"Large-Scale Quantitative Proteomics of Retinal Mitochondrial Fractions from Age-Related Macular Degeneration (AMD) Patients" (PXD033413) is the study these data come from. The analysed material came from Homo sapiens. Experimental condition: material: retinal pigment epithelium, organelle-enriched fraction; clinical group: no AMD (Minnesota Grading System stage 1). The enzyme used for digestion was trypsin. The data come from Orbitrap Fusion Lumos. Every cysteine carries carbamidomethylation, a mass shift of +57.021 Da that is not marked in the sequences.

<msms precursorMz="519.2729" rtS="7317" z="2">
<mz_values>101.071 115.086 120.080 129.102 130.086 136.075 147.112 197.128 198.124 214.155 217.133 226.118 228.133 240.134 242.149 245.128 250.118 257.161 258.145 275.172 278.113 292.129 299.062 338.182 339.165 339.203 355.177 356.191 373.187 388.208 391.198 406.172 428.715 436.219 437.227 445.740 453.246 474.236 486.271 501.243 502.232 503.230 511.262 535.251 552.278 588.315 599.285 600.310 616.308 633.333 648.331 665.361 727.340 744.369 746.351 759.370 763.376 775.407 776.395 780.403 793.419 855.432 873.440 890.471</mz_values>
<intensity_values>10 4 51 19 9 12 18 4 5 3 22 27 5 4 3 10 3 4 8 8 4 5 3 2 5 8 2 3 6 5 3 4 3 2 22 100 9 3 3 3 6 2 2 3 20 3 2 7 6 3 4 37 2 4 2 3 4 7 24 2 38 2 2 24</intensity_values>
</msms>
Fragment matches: y1 147.112, y2 275.172, y4 552.278, y5 665.361, y6 793.419, y7 890.471, y7 2+ 445.740, b2 245.128, b3 373.187, b4 486.271, b5 600.310, b6 763.376, y1-H2O 129.102, y1-NH3 130.086, y2-H2O 257.161, y2-NH3 258.145, y4-NH3 535.251, y5-NH3 648.331, y6-NH3 776.395, y7-NH3 2+ 437.227, b3-H2O 355.177, b6-NH3 746.351, a2 217.133, internal PQ-CO 198.124, internal QI-CO 214.155, internal PQ 226.118, internal IN 228.133, internal QI 242.149, internal NY-CO 250.118, internal NY 278.113, internal YQ 292.129, internal PQI 339.203, internal QIN 356.191, internal INY 391.198, internal NYQ 406.172, internal PQIN 453.246, internal PQINY 616.308, internal PQINYQ 744.369, imm. Q 101.071, imm. F 120.080, imm. Y 136.075
Leading candidate: FPQINYQK [99%]
PTMs: none; Formula: C49H72N12O13; Theoretical neutral mass: 1036.5342 Da; Precursor mass error: -2.8 ppm; Intensity explained: 88%; Cleavages seen: 7 of 7; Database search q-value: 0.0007; Specificity: one end was not made by the enzyme